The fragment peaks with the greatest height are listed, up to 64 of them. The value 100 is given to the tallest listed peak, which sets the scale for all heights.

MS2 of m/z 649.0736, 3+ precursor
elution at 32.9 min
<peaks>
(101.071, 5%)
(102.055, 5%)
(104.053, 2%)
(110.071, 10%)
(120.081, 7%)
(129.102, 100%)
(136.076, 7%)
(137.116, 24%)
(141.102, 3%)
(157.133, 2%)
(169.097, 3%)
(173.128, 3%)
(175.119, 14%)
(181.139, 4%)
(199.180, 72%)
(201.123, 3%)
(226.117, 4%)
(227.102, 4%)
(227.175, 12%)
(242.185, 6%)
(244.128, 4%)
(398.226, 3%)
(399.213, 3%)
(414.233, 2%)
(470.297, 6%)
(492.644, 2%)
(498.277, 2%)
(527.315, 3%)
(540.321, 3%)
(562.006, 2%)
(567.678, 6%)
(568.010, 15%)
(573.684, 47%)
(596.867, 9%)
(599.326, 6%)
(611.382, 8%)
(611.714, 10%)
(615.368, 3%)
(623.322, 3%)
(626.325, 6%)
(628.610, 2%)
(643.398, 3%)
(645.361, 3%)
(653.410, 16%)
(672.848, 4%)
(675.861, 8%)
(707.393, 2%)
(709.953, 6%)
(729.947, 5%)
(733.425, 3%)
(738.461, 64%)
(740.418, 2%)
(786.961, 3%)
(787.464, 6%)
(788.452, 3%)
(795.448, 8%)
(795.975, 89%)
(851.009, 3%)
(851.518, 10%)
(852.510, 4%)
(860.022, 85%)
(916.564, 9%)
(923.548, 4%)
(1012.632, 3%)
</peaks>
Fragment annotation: 175.119 (y1 +R) | 399.213 (y3 +HS) | 498.277 (y4 +V) | 599.326 (y5 +T) | 795.448 (y7 +PV) | 398.226 (y7^2) | 923.548 (y8 +K) | 540.321 (y9^2 +R) | 596.867 (y10^2 +I) | 653.410 (y11^2 +I) | 709.953 (y12^2 +L) | 738.461 (y13^2 +G) | 795.975 (y14^2 +D) | 860.022 (y15^2 +K) | 573.684 (y15^3) | 916.564 (y16^2 +I) | 611.382 (y16^3) | 227.175 (b2 +LI) | 470.297 (b4 +KD) | 527.315 (b5 +G) | 729.947 (y13-17^2) | 787.464 (y14-17^2) | 199.180 (a2) | 643.398 (p-17^3) | 173.128 (int. VT-28) | 201.123 (int. VT) | 242.185 (int. IK) | 244.128 (int. KD) | 414.233 (int. IKDG) | 110.071 (imm H) | 611.714 (y16^3 iso1)
ID: LIKDGLIIRKPVTVHSR 0.99
Modified residues: none; Formula: C88H157N27O22; Theoretical neutral mass: 1944.1996 Da; Error: -0.3 ppm; Matched intensity: 67%; Protein match: Large ribosomal subunit protein eL19 (RPL19, P84098); Measured neutral mass: 1944.199 Da; Order taken from the database: P11-V12, H15-S16

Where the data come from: This one is from Homo sapiens. Conditions of this sample: material: cell lysate; method: SILAC, Q Exactive; silac pair: MCF-10A vs MCF-7. The peptides result from digestion with trypsin. Fragmentation technique: HCD.